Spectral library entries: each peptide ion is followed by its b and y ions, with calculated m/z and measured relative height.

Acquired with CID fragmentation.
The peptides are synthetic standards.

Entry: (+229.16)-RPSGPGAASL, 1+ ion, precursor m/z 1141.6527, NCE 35
386.271 : 39 b1+
515.282 : 7 y6+
570.356 : 5 b3+
572.304 : 13 y7+
627.378 : 15 b4+
756.389 : 100 y9+
781.452 : 15 b6+
852.489 : 10 b7+
923.526 : 16 b8+
1010.558 : 49 b9+

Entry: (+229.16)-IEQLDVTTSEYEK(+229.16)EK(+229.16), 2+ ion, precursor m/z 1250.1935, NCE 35
376.276 : 5 y1+
472.297 : 13 b2+
505.318 : 5 y2+
600.355 : 22 b3+
685.882 : 5 y7++
713.440 : 14 b4+
736.406 : 2 y8++
786.930 : 3 y9++
828.466 : 100 b5+
836.464 : 21 y10++
862.576 : 31 y3+
893.977 : 4 y11++
927.535 : 27 b6+
950.519 : 5 y12++
991.619 : 9 y4+
998.038 : 6 b13++
1014.549 : 7 y13++
1028.583 : 13 b7+
1062.559 : 21 b14++
1079.070 : 14 y14++
1129.630 : 6 b8+
1154.682 : 31 y5+
1216.662 : 3 b9+
1283.725 : 9 y6+
1345.705 : 12 b10+
1370.757 : 24 y7+
1471.804 : 23 y8+
1508.768 : 5 b11+
1572.852 : 37 y9+
1637.811 : 14 b12+
1671.921 : 48 y10+
1786.948 : 18 y11+
1900.031 : 8 y12+
1995.069 : 3 b13+

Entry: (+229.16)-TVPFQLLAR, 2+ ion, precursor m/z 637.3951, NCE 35
246.156 : 2 y2+
331.218 : 36 b1+
359.240 : 3 y3+
374.229 : 1 y6++
422.756 : 2 y7++
430.286 : 53 b2+
472.324 : 4 y4+
600.383 : 8 y5+
674.407 : 9 b4+
747.451 : 3 y6+
802.466 : 27 b5+
844.504 : 100 y7+
915.550 : 22 b6+
943.572 : 26 y8+
1028.634 : 15 b7+
1099.671 : 16 b8+

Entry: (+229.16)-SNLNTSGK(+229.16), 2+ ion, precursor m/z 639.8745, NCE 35
317.202 : 18 b1+
376.276 : 17 y1+
431.245 : 33 b2+
433.297 : 26 y2+
520.329 : 75 y3+
544.329 : 44 b3+
621.377 : 100 y4+
658.372 : 42 b4+
735.420 : 71 y5+
759.420 : 32 b5+
846.452 : 24 b6+
848.504 : 34 y6+
903.473 : 13 b7+
962.547 : 37 y7+

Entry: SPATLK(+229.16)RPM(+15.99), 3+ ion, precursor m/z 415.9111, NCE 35
166.053 : 6 y1+
185.092 : 13 b2+
256.129 : 8 b3+
263.106 : 6 y2+
357.177 : 9 b4+
388.736 : 31 y4++
445.278 : 29 y5++
470.261 : 2 b5+
492.314 : 16 b7++
495.802 : 78 y6++
531.321 : 100 y7++
540.840 : 10 b8++
579.847 : 7 y8++